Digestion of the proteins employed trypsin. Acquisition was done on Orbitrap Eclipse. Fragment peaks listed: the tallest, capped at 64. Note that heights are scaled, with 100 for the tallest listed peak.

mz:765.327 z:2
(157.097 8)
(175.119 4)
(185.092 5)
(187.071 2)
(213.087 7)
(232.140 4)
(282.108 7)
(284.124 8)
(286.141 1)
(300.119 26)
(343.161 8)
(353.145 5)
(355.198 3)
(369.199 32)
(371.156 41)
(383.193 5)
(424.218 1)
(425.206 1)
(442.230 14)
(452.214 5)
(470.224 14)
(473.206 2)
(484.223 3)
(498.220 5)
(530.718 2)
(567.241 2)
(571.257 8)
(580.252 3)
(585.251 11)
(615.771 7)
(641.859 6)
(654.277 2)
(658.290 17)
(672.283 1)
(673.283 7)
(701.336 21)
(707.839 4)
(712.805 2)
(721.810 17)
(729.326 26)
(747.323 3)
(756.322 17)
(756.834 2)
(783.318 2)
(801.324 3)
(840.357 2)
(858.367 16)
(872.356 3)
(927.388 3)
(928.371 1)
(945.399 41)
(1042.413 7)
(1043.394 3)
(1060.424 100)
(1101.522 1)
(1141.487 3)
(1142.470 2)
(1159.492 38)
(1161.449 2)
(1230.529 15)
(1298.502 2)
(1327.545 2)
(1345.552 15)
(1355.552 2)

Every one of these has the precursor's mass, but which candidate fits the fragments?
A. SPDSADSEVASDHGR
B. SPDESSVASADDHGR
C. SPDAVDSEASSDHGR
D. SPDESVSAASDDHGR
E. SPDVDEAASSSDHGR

It's C: SPDAVDSEASSDHGR. In terms of matched b and y ions, the counts are 15 for A, 14 for B, 29 for C, 14 for D and 17 for E.

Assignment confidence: very strong, 99%
Ions assigned:
m/z 175.119: y1
m/z 232.140: y2
m/z 369.199: y3
m/z 484.223: y4
m/z 571.257: y5
m/z 658.290: y6
m/z 729.326: y7
m/z 858.367: y8
m/z 945.399: y9
m/z 473.206: y9++
m/z 1060.424: y10
m/z 530.718: y10++
m/z 1159.492: y11
m/z 580.252: y11++
m/z 1230.529: y12
m/z 615.771: y12++
m/z 1345.552: y13
m/z 673.283: y13++
m/z 721.810: y14++
m/z 185.092: b2
m/z 300.119: b3
m/z 371.156: b4
m/z 470.224: b5
m/z 585.251: b6
m/z 672.283: b7
m/z 801.324: b8
m/z 872.356: b9
m/z 1161.449: b12
m/z 1298.502: b13
m/z 840.357: y8-H2O
m/z 927.388: y9-H2O
m/z 928.371: y9-NH3
m/z 1042.413: y10-H2O
m/z 1043.394: y10-NH3
m/z 1141.487: y11-H2O
m/z 1142.470: y11-NH3
m/z 1327.545: y13-H2O
m/z 712.805: y14-H2O++
m/z 282.108: b3-H2O
m/z 353.145: b4-H2O
m/z 452.214: b5-H2O
m/z 567.241: b6-H2O
m/z 654.277: b7-H2O
m/z 783.318: b8-H2O
m/z 157.097: a2
m/z 343.161: a4
m/z 442.230: a5
m/z 756.322: precursor-H2O++
m/z 187.071: int(DA)
m/z 213.087: int(PD)
m/z 284.124: int(PDA)
m/z 286.141: int(DAV)
m/z 383.193: int(PDAV)
m/z 498.220: int(PDAVD)